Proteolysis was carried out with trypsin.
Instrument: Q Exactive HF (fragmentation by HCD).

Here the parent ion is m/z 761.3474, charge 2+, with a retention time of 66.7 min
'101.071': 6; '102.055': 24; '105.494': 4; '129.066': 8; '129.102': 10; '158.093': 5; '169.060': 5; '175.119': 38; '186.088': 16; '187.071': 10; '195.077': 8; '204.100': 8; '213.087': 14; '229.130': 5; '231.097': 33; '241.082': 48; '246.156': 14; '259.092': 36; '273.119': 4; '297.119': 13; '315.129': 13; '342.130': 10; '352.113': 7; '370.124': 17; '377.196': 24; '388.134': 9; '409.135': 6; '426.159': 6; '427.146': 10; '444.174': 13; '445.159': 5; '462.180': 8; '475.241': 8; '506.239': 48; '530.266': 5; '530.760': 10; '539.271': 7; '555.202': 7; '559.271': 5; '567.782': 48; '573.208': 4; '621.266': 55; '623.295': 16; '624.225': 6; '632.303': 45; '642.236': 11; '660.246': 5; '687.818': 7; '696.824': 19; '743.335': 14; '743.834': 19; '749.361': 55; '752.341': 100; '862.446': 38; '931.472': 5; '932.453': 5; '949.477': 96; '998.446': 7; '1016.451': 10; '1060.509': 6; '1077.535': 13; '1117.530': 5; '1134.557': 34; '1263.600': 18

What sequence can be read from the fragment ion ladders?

Charge 2+ and m/z 761.3474 put the neutral mass of the precursor at 1520.680 Da.

In the y series, reading runs from the C-terminus and begins at water plus a proton (19.018):
y1 175.119: +156.101 = R
y2 246.156: +71.037 = A
y3 377.196: +131.040 = M
y4 506.239: +129.043 = E
y5 621.266: +115.027 = D
y6 749.361: +128.095 = K
y7 862.446: +113.085 = L/I
y8 949.477: +87.031 = S
y9 1077.535: +128.058 = Q
y10 1134.557: +57.022 = G
y11 1263.600: +129.043 = E
MH+ exceeds the last y ion by 258.09, corresponding to maybe E + E

We read the b series from the N-terminus, starting from a proton (1.007):
b2 259.092: +258.085 = maybe E + E
b3 388.134: +129.042 = E
b4 445.159: +57.025 = G
b6 660.246: +215.087 = a gap, perhaps N + T, or Q + S
b(n) 1016.451: +356.205 = an unresolved gap

These steps get as far as [258.085]EGQSLKDEMAR, leaving the gaps open. L = Leu or Ile.

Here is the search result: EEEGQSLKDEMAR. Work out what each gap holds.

The gap of 258.085 is EE, calculated 258.085.
Whole peptide: calculated 1520.678 Da, measured 1520.680.

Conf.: 0.99
Annotated peaks:
- imm(Q), 101.071
- a1, 102.055
- y1-NH3, 158.093
- internal EG-H2O, 169.060
- y1, 175.119
- internal GQ, 186.088
- internal EG, 187.071
- y2-NH3, 229.130
- a2, 231.097
- b2-H2O, 241.082
- y2, 246.156
- b2, 259.092
- internal GQS, 273.119
- internal EGQ-H2O, 297.119
- internal EGQ, 315.129
- b3-H2O, 370.124
- y3, 377.196
- b3, 388.134
- b4-H2O, 427.146
- internal EEGQ, 444.174
- b4, 445.159
- y8^2+, 475.241
- y4, 506.239
- y9-H2O^2+, 530.266
- y9-NH3^2+, 530.760
- y9^2+, 539.271
- b5-H2O, 555.202
- y10-NH3^2+, 559.271
- y10^2+, 567.782
- y5, 621.266
- y11-H2O^2+, 623.295
- y11^2+, 632.303
- b6-H2O, 642.236
- b6, 660.246
- y12-H2O^2+, 687.818
- y12^2+, 696.824
- y6, 749.361
- precursor-H2O^2+, 752.341
- y7, 862.446
- y8-H2O, 931.472
- y8-NH3, 932.453
- y8, 949.477
- b9-H2O, 998.446
- b9, 1016.451
- y9-NH3, 1060.509
- y9, 1077.535
- y10-NH3, 1117.530
- y10, 1134.557
- y11, 1263.600